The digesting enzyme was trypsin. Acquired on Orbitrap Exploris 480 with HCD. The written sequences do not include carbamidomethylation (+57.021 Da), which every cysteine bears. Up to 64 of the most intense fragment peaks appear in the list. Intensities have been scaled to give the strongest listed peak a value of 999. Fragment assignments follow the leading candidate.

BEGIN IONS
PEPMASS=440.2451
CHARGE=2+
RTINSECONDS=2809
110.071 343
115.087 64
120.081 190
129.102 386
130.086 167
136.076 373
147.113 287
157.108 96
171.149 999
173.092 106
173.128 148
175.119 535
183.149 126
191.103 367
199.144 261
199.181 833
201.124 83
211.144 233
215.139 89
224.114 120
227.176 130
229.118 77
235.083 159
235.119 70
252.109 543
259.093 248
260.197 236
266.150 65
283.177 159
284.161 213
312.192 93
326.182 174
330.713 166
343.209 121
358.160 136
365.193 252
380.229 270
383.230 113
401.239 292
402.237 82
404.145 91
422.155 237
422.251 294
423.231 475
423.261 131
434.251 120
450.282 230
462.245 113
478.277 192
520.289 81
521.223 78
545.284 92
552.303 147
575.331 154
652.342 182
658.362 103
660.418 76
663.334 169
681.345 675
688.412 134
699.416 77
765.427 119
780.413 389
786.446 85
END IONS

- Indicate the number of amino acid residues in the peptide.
  Number of residues: 7.

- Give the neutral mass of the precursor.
  The expression (m/z − 1.00728) × 2 evaluates to 878.476 Da.

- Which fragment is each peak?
  y1-18: 129.10
y1-17: 130.09
imm(Y): 136.08
y1: 147.11
a2: 171.15
b2: 199.14
y2: 260.20
int VEE: 358.16
int EEY-18: 404.15
int EEY: 422.16
y3: 423.26
int VEEY: 521.22
y4: 552.30
y5-18: 663.33
y5: 681.35
y6: 780.41

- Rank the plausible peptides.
  #1 VVEEYLK, 0.99